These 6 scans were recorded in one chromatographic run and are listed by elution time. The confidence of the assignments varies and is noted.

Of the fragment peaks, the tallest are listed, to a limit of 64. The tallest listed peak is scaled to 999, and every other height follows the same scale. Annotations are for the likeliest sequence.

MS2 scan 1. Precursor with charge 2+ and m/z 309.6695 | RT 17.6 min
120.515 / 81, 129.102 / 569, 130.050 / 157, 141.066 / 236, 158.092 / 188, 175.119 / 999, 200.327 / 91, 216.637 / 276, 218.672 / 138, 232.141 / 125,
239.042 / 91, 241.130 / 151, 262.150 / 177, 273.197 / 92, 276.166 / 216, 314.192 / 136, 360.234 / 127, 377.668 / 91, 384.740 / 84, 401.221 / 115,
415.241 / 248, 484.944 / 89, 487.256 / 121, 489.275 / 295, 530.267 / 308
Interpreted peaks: nothing assigned
Peptide candidates: unidentified

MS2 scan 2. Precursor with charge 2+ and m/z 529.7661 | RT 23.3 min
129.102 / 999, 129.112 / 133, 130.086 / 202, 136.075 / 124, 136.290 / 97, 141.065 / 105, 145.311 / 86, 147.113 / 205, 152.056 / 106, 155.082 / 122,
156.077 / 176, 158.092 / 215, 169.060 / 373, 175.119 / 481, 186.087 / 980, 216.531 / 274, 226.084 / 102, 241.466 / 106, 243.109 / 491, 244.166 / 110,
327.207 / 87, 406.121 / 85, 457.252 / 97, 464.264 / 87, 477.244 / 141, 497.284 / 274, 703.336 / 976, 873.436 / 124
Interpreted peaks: 175.119 = y1 +R, 477.244 = y4 +SQS, 703.336 = y6 +PE, 873.436 = y8 +GI, 186.087 = b2 +NA, 243.109 = b3 +G, 169.060 = b2-NH3, 226.084 = b3-NH3, 158.092 = a2, 129.112 = immonium R
Peptide candidates:
1. NAGIPESQSR: 80%

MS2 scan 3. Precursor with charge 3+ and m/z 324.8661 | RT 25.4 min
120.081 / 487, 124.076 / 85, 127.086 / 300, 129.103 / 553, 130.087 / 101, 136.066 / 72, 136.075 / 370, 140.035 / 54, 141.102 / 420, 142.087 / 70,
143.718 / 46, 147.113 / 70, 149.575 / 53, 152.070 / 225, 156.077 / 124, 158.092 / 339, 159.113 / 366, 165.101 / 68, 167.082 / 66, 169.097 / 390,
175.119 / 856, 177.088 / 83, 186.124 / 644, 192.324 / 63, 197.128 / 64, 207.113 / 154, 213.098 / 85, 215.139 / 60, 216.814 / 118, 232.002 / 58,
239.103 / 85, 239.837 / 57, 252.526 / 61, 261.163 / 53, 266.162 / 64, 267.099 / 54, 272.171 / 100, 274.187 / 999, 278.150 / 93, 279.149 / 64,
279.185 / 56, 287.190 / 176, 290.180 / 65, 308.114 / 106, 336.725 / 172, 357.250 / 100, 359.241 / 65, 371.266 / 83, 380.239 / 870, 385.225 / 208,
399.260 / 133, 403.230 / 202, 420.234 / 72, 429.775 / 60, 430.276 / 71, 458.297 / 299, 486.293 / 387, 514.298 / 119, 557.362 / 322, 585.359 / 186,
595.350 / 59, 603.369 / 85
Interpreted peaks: nothing assigned
Peptide candidates: no peptide assigned

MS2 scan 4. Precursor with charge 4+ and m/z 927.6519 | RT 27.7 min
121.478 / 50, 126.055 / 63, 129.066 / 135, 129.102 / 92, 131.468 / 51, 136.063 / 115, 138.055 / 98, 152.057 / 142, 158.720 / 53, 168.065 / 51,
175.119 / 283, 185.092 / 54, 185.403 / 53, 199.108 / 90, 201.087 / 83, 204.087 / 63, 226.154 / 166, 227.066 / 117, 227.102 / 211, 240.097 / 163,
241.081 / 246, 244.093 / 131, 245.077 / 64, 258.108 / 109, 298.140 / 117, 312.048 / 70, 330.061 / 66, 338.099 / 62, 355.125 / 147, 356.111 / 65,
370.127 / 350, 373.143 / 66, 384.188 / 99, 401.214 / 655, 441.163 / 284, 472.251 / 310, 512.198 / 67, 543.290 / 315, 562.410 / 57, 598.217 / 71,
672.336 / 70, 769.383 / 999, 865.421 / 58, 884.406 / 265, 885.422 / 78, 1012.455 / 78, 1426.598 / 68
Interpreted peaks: 175.119 = y1 +R, 401.214 = y3 +PE, 472.251 = y4 +A, 543.290 = y5 +A, 672.336 = y6 +E, 769.383 = y7 +P, 884.406 = y8 +D, 1012.455 = y9 +Q, 241.081 = b2 +(pyro)-QE, 370.127 = b3 +E, 441.163 = b4 +A, 512.198 = b5 +A, 384.188 = y3-NH3, 199.108 = int(PE-CO), 201.087 = int(EA), 226.154 = int(PK), 227.066 = int(DE-H2O), 227.102 = int(PE), 240.097 = int(QE-H2O), 244.093 = int(QD), 245.077 = int(DE), 258.108 = int(QE), 298.140 = int(PEA)
Peptide candidates:
1. (pyro)-QEEAAPKQEQEREQGSEQEEQDEQDPEAAPER: 90%

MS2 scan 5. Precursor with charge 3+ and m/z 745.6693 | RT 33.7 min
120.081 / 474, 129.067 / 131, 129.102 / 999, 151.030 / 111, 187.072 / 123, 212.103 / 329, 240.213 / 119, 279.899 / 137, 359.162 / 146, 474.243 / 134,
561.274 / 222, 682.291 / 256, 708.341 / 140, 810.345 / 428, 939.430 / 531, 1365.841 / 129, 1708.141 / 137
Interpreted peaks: 474.243 = y5, 561.274 = y6 +S, 708.341 = y7 +F, 939.430 = y10 +GSS, 682.291 = b7, 810.345 = b8 +Q, 129.067 = int(GA), 212.103 = int(PN), 120.081 = immonium F
Peptide candidates:
1. SQSHGANQPNFQGSSFSGQGGR: 90%

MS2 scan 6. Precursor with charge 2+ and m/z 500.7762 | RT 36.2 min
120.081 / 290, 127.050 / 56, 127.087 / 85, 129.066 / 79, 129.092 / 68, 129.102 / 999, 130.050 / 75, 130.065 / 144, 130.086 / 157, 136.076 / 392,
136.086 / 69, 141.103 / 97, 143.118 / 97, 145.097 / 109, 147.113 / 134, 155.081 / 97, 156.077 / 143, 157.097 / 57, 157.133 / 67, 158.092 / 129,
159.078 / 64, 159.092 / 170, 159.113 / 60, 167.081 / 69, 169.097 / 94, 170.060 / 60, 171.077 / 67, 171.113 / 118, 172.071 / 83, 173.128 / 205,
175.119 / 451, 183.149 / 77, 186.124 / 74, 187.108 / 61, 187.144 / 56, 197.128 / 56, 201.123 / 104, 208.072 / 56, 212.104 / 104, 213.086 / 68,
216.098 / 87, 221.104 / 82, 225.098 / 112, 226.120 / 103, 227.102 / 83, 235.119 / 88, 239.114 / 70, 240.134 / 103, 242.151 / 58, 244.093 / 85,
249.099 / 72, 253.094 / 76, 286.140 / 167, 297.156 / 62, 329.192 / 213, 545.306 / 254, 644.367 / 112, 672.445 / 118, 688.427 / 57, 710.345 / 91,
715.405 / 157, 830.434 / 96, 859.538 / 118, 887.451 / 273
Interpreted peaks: 175.119 = y1 +R, 545.306 = y5, 644.367 = y6 +V, 715.405 = y7 +A, 830.434 = y8 +D, 887.451 = y9 +G, 171.113 = b2 +IG, 286.140 = b3 +D, 158.092 = y1-NH3, 143.118 = a2, 242.151 = int(AVA), 244.093 = int(GDA)
Peptide candidates:
1. IGDAVAEVAR: 90%

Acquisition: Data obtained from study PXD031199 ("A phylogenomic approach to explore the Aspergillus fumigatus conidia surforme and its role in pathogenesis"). The proteins underwent trypsin digestion. Which instrument? Q Exactive HF.